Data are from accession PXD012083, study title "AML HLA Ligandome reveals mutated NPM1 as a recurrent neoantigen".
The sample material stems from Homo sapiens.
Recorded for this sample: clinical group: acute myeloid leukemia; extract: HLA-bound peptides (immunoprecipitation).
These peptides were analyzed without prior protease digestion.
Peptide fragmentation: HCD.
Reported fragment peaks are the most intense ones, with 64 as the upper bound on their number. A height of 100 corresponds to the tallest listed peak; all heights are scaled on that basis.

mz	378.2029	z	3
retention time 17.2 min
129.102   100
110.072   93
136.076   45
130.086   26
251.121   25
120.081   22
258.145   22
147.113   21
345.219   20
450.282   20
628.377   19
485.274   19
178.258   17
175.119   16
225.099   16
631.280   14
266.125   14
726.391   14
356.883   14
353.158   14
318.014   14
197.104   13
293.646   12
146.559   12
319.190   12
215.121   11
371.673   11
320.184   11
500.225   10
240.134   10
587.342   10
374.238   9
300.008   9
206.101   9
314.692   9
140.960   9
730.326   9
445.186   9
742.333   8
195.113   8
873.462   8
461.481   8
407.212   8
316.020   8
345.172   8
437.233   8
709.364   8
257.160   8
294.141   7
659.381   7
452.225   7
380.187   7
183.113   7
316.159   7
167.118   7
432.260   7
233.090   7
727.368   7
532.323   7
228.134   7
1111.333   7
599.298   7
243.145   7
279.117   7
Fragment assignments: 147.113 y1 +K, 374.238 y3 +VQ, 320.184 y5++ +HQ, 726.391 y6 +S, 873.462 y7 +F, 437.233 y7++, 407.212 b3 +KMF, 316.159 b5++ +SH, 380.187 b6++ +Q, 129.102 y1-H2O, 130.086 y1-NH3, 257.160 y2-H2O, 258.145 y2-NH3, 485.274 y4-NH3, 709.364 y6-NH3, 742.333 b6-NH3, 371.673 b6-NH3++, 353.158 int SHQ, 452.225 int SHQV, 500.225 int FSHQ, 110.072 immonium H, 120.081 immonium F
Match: KMFSHQVQK - 99%
Mods: none | Theoretical neutral mass: 1131.5859 Da | Backbone bonds with an ion: 6 of 8 | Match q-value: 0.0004 | Protein: TRPM8 channel-associated factor 1 (TCAF1, Q9Y4C2) | Location: 871-879 | Observed mass: 1131.587 Da